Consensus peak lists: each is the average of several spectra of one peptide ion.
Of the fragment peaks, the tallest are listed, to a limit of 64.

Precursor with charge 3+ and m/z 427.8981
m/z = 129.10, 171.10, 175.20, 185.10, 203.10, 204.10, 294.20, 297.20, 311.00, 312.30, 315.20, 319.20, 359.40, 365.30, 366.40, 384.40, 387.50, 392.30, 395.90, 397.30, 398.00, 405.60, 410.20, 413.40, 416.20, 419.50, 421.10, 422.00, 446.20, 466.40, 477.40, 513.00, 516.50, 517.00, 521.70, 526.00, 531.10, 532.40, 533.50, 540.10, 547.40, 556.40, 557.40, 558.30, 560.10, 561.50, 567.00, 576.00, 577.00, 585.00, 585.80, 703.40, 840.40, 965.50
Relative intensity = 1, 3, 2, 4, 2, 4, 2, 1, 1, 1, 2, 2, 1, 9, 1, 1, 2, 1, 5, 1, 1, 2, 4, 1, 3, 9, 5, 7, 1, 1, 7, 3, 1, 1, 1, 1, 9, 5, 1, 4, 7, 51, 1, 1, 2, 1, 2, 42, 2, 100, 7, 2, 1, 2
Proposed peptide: IGSAIHEQLEGK
Estimated probability: 99%
Other contenders: none
Modifications: none
Formula: C55H92N16O19
Monoisotopic mass: 1280.6725 Da
Cleavages seen: 6 of 11
Taxon: Schizosaccharomyces pombe
Residues whose order the peaks leave open: H6-E10, G11-K12
Interpreted peaks:
| m/z | ion |
|---|---|
| 585.00 | y11^2+ |
| 556.40 | y10^2+ |
| 576.00 | y11-H2O^2+ |
| 365.30 | y10-H2O^3+ |
| 531.10 | b10-H2O^2+ |
| 422.00 | p-H2O^3+ |
| 477.40 | y8^2+ |
| 547.40 | y10-H2O^2+ |
| 421.10 | y7^2+ |
| 204.10 | y2 |
| 540.10 | b10^2+ |
| 171.10 | b2 |
| 513.00 | y9^2+ |
| 315.20 | y3-H2O |

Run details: The sample under study is from Schizosaccharomyces pombe. Note that fragmentation was by CID. Fragment m/z values are accurate only to about 0.5.